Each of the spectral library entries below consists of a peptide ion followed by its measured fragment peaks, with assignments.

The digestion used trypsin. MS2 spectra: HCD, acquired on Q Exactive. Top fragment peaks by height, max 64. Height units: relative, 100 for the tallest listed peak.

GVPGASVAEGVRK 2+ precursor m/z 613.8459
- 86.097 | 4
- 96.776 | 2
- 101.071 | 3
- 110.072 | 1
- 115.087 | 1
- 129.102 | 9 [a2]
- 131.081 | 2
- 136.075 | 3
- 143.118 | 2
- 144.102 | 3
- 147.113 | 2 [y1]
- 155.081 | 3
- 157.097 | 3 [b2]
- 159.076 | 2
- 173.129 | 2
- 175.119 | 5
- 183.149 | 10
- 201.122 | 2
- 211.144 | 9
- 212.103 | 2
- 214.154 | 2
- 215.138 | 3
- 226.118 | 4 [internal PGA]
- 230.113 | 2
- 238.118 | 2
- 254.149 | 4 [b3]
- 268.165 | 2
- 285.156 | 2
- 313.151 | 2 [internal PGAS]
- 339.203 | 7
- 339.240 | 1
- 340.189 | 2
- 394.208 | 2
- 412.219 | 2 [internal PGASV]
- 424.257 | 2
- 440.251 | 3
- 458.260 | 32
- 459.308 | 2 [y4]
- 462.749 | 1
- 467.304 | 2
- 471.752 | 3
- 493.743 | 14
- 495.293 | 4
- 498.336 | 2
- 520.301 | 2
- 526.795 | 4 [y11-H2O++]
- 533.798 | 7
- 534.299 | 31
- 535.800 | 100 [y11++]
- 573.334 | 3
- 588.349 | 2 [y5]
- 604.328 | 3
- 659.382 | 6 [y6]
- 727.411 | 4
- 728.411 | 5
- 758.453 | 2 [y7]
- 845.481 | 4 [y8]
- 856.450 | 4
- 857.452 | 6
- 970.536 | 3
- 973.540 | 3 [y10]
- 986.476 | 4
- 1067.587 | 3
- 1070.591 | 4 [y11]
Conf.: 0.99

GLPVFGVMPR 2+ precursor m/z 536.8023
- 84.045 | 6
- 84.081 | 4
- 86.097 | 100 [imm(L/I)]
- 96.776 | 12
- 101.071 | 5
- 102.055 | 7
- 110.072 | 6
- 120.081 | 82 [imm(F)]
- 129.102 | 10
- 130.050 | 3
- 136.075 | 9
- 143.118 | 17 [a2]
- 147.113 | 4
- 148.060 | 14
- 157.133 | 4
- 159.076 | 4
- 161.092 | 13
- 169.097 | 3
- 169.133 | 39 [internal PV-CO]
- 171.112 | 7 [b2]
- 173.128 | 4
- 175.119 | 8 [y1]
- 183.149 | 4 [internal LP-CO]
- 185.128 | 6
- 185.164 | 3
- 187.107 | 3
- 187.143 | 4
- 197.128 | 32 [internal PV]
- 199.180 | 5
- 201.123 | 11
- 207.113 | 3
- 211.144 | 5 [internal LP]
- 215.138 | 4
- 219.149 | 5
- 223.143 | 3
- 229.117 | 3
- 233.164 | 3
- 245.113 | 3
- 263.102 | 3
- 268.164 | 5 [b3]
- 272.170 | 3 [y2]
- 277.117 | 4
- 295.128 | 18
- 299.060 | 7
- 344.194 | 3 [internal PVF]
- 367.233 | 3 [b4]
- 403.211 | 5 [y3]
- 430.239 | 4
- 451.749 | 17 [y8++]
- 518.274 | 5
- 559.301 | 17 [y5]
- 589.344 | 4
- 617.341 | 6
- 633.311 | 3
- 679.290 | 3
- 694.385 | 4
- 706.369 | 40 [y6]
- 716.407 | 7
- 780.390 | 6
- 805.440 | 7 [y7]
- 809.411 | 4
- 893.453 | 3
- 902.492 | 7 [y8]
- 924.436 | 5
Conf.: 0.99